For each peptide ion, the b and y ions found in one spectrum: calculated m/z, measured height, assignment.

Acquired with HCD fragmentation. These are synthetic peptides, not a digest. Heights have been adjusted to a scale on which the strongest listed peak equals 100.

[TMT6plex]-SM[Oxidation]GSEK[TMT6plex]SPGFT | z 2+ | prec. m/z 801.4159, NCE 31
267.134(7) <y2>
317.202(47) <b1>
324.155(1) <y3>
421.208(44) <y4>
464.238(12) <b2>
508.240(10) <y5>
521.259(3) <b3>
547.799(29) <b6 2+>
591.315(100) <b7 2+>
608.291(4) <b4>
639.842(3) <b8 2+>
643.318(1) <y10 2+>
668.353(38) <b9 2+>
737.334(13) <b5>
741.887(80) <b10 2+>
865.498(18) <y6>
994.541(6) <y7>
1081.573(4) <y8>
1094.592(4) <b6>
1138.594(12) <y9>
1181.624(6) <b7>
1285.630(2) <y10>

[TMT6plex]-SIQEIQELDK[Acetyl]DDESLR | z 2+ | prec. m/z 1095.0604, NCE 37
175.119(59) <y1>
288.203(11) <y2>
317.202(92) <b1>
375.235(39) <y3>
430.286(51) <b2>
504.278(90) <y4>
558.345(54) <b3>
619.305(79) <y5>
687.387(100) <b4>
734.332(9) <y6>
800.472(39) <b5>
904.437(86) <y7>
928.530(21) <b6>
1019.464(8) <y8>
1057.573(20) <b7>
1132.548(18) <y9>
1285.684(13) <b9>
1389.649(9) <y11>
1502.733(7) <y12>

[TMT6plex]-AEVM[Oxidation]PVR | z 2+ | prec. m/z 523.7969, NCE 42
175.119(100) <y1>
274.187(1) <y2>
301.207(22) <b1>
371.240(19) <y3>
430.250(69) <b2>
529.318(73) <b3>
617.344(2) <y5>
676.354(19) <b4>
773.406(1) <b5>
872.475(1) <b6>

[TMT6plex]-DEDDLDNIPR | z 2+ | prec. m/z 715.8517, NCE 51
175.119(59) <y1>
272.172(53) <y2>
345.197(41) <b1>
385.256(6) <y3>
474.240(18) <b2>
499.299(28) <y4>
589.267(43) <b3>
614.326(2) <y5>
704.294(100) <b4>
727.410(4) <y6>
817.378(6) <b5>
842.437(2) <y7>
932.405(18) <b6>
1046.448(2) <b7>

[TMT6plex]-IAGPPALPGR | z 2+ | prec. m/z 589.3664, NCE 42
175.119(58) <y1>
232.140(4) <y2>
305.687(3) <y6 2+>
329.193(71) <y3>
343.254(94) <b1>
354.214(4) <y7 2+>
414.291(57) <b2>
442.277(14) <y4>
471.313(100) <b3>
513.314(5) <y5>
568.366(17) <b4>
610.367(15) <y6>
665.418(4) <b5>
707.420(31) <y7>
736.456(70) <b6>
764.441(39) <y8>
835.478(77) <y9>
849.540(23) <b7>

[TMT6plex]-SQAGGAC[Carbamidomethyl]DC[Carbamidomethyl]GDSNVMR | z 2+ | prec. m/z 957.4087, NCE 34
175.119(24) <y1>
317.202(29) <b1>
405.228(6) <y3>
445.261(33) <b2>
516.298(34) <b3>
573.319(14) <b4>
606.303(100) <y5>
630.341(9) <b5>
701.378(19) <b6>
861.409(8) <b7>
938.382(66) <y8>
976.436(51) <b8>
1053.409(8) <y9>
1213.439(8) <y10>
1308.515(44) <b11>
1395.547(6) <b12>
1398.520(21) <y13>
1469.557(18) <y14>
1509.590(7) <b13>

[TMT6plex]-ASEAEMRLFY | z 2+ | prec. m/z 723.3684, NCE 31
182.081(6) <y1>
301.207(16) <b1>
329.150(14) <y2>
388.239(5) <b2>
502.755(47) <b7 2+>
517.282(20) <b3>
559.297(12) <b8 2+>
588.319(17) <b4>
598.335(4) <y4>
632.831(37) <b9 2+>
717.362(100) <b5>
729.375(70) <y5>
848.402(12) <b6>
858.418(4) <y6>
929.455(21) <y7>
1058.498(9) <y8>
1145.530(35) <y9>

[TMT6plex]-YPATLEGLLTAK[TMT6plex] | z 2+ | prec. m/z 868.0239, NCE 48
376.276(49) <y1>
393.234(100) <b1>
447.313(34) <y2>
490.286(13) <b2>
548.361(27) <y3>
561.323(18) <b3>
661.445(12) <y4>
662.371(15) <b4>
774.529(2) <y5>
775.455(5) <b5>
831.550(6) <y6>
904.498(6) <b6>
960.593(2) <y7>
961.519(8) <b7>
1074.603(2) <b8>

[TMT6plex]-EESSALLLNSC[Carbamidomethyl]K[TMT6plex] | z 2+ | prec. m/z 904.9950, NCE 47
359.213(56) <b1>
376.276(23) <y1>
488.255(51) <b2>
536.306(15) <y2>
575.287(40) <b3>
623.338(12) <y3>
662.319(82) <b4>
733.357(100) <b5>
737.381(8) <y4>
846.441(39) <b6>
850.465(6) <y5>
959.525(13) <b7>
963.549(5) <y6>

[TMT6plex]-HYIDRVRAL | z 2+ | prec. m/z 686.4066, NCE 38
203.139(3) <y2>
359.240(11) <y3>
367.229(58) <b1>
457.756(7) <b5 2+>
458.309(15) <y4>
503.296(6) <y8 2+>
530.292(25) <b2>
585.341(53) <b7 2+>
614.410(95) <y5>
620.859(54) <b8 2+>
643.377(12) <b3>
729.437(6) <y6>
758.403(100) <b4>
842.521(5) <y7>
1005.584(11) <y8>
1013.573(5) <b6>

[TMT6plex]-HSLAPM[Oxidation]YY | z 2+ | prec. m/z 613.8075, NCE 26
182.081(5) <y1>
319.695(6) <b4 2+>
345.145(14) <y2>
367.229(4) <b1>
368.221(11) <b5 2+>
441.739(37) <b6 2+>
454.261(3) <b2>
492.180(3) <y3>
523.271(9) <b7 2+>
567.345(20) <b3>
589.233(30) <y4>
638.382(100) <b4>
660.270(4) <y5>
882.471(22) <b6>
1045.534(3) <b7>

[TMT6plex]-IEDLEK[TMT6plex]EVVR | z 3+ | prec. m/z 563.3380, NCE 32
175.119(56) <y1>
274.187(2) <y2>
343.254(12) <b1>
373.256(12) <y3>
430.282(17) <y5 2+>
472.297(10) <b2>
551.345(100) <y7 2+>
587.324(59) <b3>
593.858(15) <b6 2+>
608.859(15) <y8 2+>
658.379(59) <b7 2+>
673.380(20) <y9 2+>
700.408(10) <b4>
707.913(46) <b8 2+>
757.448(68) <b9 2+>
829.450(7) <b5>

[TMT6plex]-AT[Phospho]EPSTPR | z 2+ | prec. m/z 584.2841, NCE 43
175.119(39) <y1>
272.172(46) <y2>
301.207(41) <b1>
373.219(6) <y3>
460.251(4) <y4>
482.221(5) <b2>
557.304(100) <y5>
611.264(9) <b3>
686.347(14) <y6>

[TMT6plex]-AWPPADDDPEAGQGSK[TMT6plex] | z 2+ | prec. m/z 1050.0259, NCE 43
301.207(100) <b1>
376.276(12) <y1>
463.308(8) <y2>
487.287(29) <b2>
520.329(16) <y3>
584.339(2) <b3>
648.388(4) <y4>
705.409(11) <y5>
776.446(10) <y6>
905.489(1) <y7>
1002.542(19) <y8>